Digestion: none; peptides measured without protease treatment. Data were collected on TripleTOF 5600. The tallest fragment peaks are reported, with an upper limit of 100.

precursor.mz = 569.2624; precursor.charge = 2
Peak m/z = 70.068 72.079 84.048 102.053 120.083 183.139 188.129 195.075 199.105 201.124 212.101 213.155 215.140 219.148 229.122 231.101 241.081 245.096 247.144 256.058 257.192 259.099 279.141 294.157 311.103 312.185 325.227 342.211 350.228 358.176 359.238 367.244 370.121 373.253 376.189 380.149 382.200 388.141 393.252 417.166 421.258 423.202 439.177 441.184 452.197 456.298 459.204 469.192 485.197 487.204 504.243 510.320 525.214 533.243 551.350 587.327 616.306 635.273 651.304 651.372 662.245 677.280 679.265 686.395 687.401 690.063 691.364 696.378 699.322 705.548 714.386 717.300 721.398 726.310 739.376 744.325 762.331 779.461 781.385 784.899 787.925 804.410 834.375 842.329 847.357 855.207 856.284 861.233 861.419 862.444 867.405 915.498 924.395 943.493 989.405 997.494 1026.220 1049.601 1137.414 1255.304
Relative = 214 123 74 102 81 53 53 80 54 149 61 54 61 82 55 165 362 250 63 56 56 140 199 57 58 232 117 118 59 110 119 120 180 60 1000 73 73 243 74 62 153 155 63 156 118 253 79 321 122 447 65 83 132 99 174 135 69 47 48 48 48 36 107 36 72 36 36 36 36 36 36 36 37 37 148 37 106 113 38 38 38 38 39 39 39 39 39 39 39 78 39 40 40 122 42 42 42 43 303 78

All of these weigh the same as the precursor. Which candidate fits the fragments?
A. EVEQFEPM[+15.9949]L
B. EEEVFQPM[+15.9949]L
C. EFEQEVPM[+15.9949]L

The answer is EEEVFQPM[+15.9949]L, option B.

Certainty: confident
Annotation:
| m/z | ion |
|---|---|
| 70.068 | immonium P |
| 72.079 | immonium V |
| 102.053 | a1 |
| 120.083 | immonium F |
| 215.140 | y2-CH4SO |
| 231.101 | a2 |
| 241.081 | b2-H2O |
| 279.141 | y2 |
| 370.121 | b3-H2O |
| 376.189 | y3 |
| 388.141 | b3 |
| 469.192 | b4-H2O |
| 487.204 | b4 |
| 504.243 | y4 |
| 744.325 | b6-H2O |
| 762.331 | b6 |
| 861.419 | y7-H2O |
| 989.405 | b8-NH3 |